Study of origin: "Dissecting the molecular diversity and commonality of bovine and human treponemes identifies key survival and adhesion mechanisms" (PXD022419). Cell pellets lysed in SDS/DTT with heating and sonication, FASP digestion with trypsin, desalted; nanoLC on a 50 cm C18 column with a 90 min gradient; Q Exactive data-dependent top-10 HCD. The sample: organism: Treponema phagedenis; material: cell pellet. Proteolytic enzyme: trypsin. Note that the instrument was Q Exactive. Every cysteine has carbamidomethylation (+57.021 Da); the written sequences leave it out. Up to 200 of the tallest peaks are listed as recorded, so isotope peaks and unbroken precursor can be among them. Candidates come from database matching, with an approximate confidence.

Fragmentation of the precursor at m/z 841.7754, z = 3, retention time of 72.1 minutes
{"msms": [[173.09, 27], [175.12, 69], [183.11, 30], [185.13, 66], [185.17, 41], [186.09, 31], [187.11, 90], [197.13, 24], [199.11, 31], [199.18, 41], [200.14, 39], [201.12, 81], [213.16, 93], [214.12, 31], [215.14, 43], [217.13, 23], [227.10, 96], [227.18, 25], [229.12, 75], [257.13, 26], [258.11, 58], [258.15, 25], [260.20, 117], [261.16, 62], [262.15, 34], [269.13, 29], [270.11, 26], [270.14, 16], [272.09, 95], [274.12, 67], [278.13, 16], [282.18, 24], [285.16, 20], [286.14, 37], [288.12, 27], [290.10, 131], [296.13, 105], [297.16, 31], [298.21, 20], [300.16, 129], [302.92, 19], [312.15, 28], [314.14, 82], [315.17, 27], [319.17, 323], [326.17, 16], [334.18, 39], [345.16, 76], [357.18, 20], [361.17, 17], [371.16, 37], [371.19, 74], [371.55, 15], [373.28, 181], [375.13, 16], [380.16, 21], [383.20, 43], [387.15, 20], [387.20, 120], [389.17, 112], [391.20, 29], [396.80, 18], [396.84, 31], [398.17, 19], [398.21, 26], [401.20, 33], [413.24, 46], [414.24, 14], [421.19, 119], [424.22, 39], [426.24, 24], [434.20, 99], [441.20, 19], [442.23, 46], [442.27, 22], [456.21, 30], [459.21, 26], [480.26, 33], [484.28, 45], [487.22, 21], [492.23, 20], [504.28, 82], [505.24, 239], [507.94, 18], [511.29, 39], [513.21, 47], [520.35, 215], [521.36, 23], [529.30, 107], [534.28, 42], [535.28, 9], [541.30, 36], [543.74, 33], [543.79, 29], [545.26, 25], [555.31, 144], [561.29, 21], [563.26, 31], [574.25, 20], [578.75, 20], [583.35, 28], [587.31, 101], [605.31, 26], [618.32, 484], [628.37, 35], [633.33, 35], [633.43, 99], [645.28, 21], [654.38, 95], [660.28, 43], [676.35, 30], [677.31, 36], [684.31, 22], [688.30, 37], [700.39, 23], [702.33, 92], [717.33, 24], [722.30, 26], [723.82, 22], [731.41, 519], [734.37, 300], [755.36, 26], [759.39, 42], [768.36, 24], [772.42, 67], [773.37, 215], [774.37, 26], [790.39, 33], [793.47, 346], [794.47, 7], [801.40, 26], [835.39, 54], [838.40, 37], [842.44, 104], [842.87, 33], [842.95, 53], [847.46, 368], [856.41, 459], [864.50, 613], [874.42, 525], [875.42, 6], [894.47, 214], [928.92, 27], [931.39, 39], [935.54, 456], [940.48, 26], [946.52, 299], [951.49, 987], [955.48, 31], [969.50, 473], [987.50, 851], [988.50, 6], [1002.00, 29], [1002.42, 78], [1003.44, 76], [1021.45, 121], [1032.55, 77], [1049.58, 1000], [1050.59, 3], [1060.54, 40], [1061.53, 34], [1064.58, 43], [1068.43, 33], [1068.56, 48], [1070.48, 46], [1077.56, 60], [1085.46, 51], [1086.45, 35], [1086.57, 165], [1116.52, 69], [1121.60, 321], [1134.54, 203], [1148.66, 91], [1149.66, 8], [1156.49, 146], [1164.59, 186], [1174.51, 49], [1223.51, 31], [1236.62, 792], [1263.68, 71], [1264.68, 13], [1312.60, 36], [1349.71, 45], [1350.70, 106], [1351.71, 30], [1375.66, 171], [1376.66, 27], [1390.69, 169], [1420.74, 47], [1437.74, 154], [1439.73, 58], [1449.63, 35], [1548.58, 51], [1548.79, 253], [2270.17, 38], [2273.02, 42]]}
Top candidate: LDTEKDATIVSSDVNAACLFLLK
Probability: 99%
Mods: only the fixed ones
Theoretical neutral mass: 2522.2938 Da
Error: +4.2 ppm
Matched intensity: 44%
Measured neutral mass: 2522.304 Da
Residues whose order the peaks leave open: L1-D2, T3-E4, L22-K23
Ions assigned: 1049.58 -> y_9 | 987.50 -> b_9 | 864.50 -> y_7 | 874.42 -> b_8 | 969.50 -> b_9-H2O | 856.41 -> b_8-H2O | 935.54 -> y_8 | 793.47 -> y_6 | 520.35 -> y_4 | 773.37 -> b_7 | 373.28 -> y_3 | 1375.66 -> b_13 | 1086.57 -> b_10 | 1437.74 -> y_13 | 290.10 -> internal SSD | 421.19 -> internal CLF | 260.20 -> y_2 | 389.17 -> internal VSSD | 1350.70 -> y_12 | 587.31 -> b_5 | 633.43 -> y_5 | 272.09 -> internal SSD-H2O | 213.16 -> internal IV | 702.33 -> b_6 | 1148.66 -> y_10 | 187.11 -> internal VS | 201.12 -> a_2 | 1032.55 -> y_9-NH3 | 345.16 -> internal ACL | 229.12 -> b_2 | 1263.68 -> y_11 | 274.12 -> internal CL | 261.16 -> internal LF | 1068.56 -> b_10-H2O | 215.14 -> internal TI | 534.28 -> internal CLFL | 185.17 -> internal IV-CO | 199.18 -> internal LL-CO | 401.20 -> internal DATI | 186.09 -> internal NA | 214.12 -> internal VN | 1351.71 -> y_12 13C | 543.79 -> b_10²⁺ | 312.15 -> b_3-H2O | 173.09 -> internal AT | 288.12 -> internal DAT | 315.17 -> internal KDA | 1376.66 -> b_13 13C | 755.36 -> b_7-H2O | 257.13 -> internal NAA | 270.11 -> internal DAT-H2O | 459.21 -> b_4 | 774.37 -> b_7 13C | 258.15 -> internal EK | 227.18 -> internal LL | 197.13 -> internal TI-H2O | 521.36 -> y_4 13C | 285.16 -> internal VNA | 492.23 -> internal ACLF | 441.20 -> b_4-H2O | 1264.68 -> y_11 13C | 535.28 -> internal CLFL 13C | 1149.66 -> y_10 13C | 794.47 -> y_6 13C | 875.42 -> b_8 13C | 988.50 -> b_9 13C | 1050.59 -> y_9 13C